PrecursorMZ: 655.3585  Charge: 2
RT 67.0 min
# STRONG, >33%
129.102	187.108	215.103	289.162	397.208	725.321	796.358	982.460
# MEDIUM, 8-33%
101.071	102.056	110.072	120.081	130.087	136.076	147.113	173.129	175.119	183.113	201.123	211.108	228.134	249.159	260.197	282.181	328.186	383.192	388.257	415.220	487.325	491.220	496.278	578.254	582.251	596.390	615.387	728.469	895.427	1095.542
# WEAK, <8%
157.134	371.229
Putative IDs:
#1 [-17.0265]-QVENQLQVQLK | high
Modifications: cyclisation to pyroglutamate on the N-terminus | Mass error: -1.0 ppm | Intensity explained: 23% | Backbone bonds with an ion: 7 of 10 | Protein's organism: Homo sapiens | Precursor neutral mass: 1308.702 Da | Residues the ladder does not order: Q1-V2, E3-Q5
Labelled peaks:
129.102,y1-18
147.113,y1
183.113,a2
102.056,Imm-E
130.087,y1-17
487.325,y4
260.197,y2
728.469,y6
582.251,b5
615.387,y5
211.108,b2
101.071,Imm-Q
388.257,y3
371.229,y3-17
Probable second peptide in the scan: DVLSVAFSSDNR, 2+, precursor 655.32. Ions: y1 175.119, b2 215.103, y2 289.162, b3 328.186, b4 415.220, y4 491.220, y5 578.254, y6 725.321, y7 796.358, y8 895.427, y9 982.460, y10 1095.542

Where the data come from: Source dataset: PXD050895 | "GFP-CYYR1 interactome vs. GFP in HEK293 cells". The sample analysed here came from Homo sapiens. The study asks which proteins interact with the previously uncharacterised protein CYYR1. HEK293 cells were transfected with GFP-CYYR1 or GFP alone, and lysates were purified on GFP-Trap resin and compared by label-free quantitative proteomics, with five biological replicates per condition. Recorded for this sample: strain: HEK293; material: cell lysate; extract: GFP-Trap affinity pull-down. Protease used: trypsin. How were the spectra acquired? On Q Exactive HF-X, using HCD.